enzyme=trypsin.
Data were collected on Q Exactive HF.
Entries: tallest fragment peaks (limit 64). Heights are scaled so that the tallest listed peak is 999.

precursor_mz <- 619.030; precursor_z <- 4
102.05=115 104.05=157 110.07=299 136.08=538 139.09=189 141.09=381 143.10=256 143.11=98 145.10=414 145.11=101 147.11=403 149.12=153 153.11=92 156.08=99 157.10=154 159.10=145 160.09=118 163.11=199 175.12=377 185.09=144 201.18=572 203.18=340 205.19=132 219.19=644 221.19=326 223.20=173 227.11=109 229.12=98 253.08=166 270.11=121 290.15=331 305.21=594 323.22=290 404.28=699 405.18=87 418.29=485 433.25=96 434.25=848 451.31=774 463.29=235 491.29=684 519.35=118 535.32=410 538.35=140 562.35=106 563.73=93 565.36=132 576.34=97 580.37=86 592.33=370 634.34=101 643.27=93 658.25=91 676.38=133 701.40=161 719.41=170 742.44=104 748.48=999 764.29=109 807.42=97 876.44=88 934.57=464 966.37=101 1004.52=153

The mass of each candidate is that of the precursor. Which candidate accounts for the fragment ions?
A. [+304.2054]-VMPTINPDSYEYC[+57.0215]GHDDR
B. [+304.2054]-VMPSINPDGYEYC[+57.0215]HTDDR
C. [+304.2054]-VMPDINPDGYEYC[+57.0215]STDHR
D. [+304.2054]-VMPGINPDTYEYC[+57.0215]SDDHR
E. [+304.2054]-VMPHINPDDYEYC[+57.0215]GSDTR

The answer is B, [+304.2054]-VMPSINPDGYEYC[+57.0215]HTDDR.

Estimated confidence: confident
Peak labels: 175.12 y1 | 290.15 y2 | 405.18 y3 | 643.27 y5 | 966.37 y7 | 658.25 y10^2 | 764.29 y12^2 | 404.28 b1 | 535.32 b2 | 719.41 b4 | 701.40 b4-18 | 270.11 int PDG | 102.05 imm. E | 104.05 imm. M | 110.07 imm. H | 136.08 imm. Y